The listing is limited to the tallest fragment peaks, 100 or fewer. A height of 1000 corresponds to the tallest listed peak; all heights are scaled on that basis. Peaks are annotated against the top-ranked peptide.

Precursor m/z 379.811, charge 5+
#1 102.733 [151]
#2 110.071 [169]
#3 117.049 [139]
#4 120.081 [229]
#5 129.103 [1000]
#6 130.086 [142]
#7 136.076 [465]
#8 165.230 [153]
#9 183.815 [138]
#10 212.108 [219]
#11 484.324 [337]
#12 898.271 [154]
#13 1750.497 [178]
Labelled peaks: 129.103 [b2(2+)], 484.324 [b4], 130.086 [y1-17], 120.081 [immonium F]
Suggested sequence: KKNLMKPTSFINQMSK [60%]

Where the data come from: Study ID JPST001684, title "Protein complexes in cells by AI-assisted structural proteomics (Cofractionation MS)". Organism of origin: Bacillus subtilis subsp. subtilis str. 168. Proteins were proteolysed with trypsin. The data come from Q Exactive.